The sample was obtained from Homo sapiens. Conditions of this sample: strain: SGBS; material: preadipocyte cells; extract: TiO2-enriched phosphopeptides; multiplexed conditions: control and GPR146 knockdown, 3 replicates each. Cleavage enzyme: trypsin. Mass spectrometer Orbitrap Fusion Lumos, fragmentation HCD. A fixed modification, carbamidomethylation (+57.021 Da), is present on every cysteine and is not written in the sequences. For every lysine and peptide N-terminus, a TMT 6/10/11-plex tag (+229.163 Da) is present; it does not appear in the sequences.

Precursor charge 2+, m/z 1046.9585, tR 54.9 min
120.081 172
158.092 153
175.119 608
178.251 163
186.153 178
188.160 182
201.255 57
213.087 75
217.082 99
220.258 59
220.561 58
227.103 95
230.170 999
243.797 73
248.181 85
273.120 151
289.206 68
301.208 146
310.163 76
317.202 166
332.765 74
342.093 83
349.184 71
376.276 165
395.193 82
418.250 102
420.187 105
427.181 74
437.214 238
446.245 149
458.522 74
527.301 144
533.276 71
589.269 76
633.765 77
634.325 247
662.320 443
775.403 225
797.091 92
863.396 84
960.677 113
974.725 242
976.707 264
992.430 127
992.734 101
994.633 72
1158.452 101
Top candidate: SESELIDELS[Phospho]EDFDR
Confidence in the match: 0.99
Alternatives: none in contention
Theoretical neutral mass: 2091.9088 Da
Mass error: -3.0 ppm
Matched intensity: 56%
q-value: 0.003
Species: Homo sapiens
Precursor neutral mass: 2091.902 Da
Annotated peaks:
cleaved tag 230.17
y1+ 175.12
b4+ 662.32
a4+ 634.33
y3+ 437.21
b5+ 775.40
immonium F 120.08
b1+ 317.20
y1-NH3+ 158.09
y2-NH3+ 273.12
b2+ 446.25
y8-H3PO4+ 992.43
y3-NH3+ 420.19
a2+ 418.25
y7-H3PO4+ 863.40
b3+ 533.28
a1+ 289.21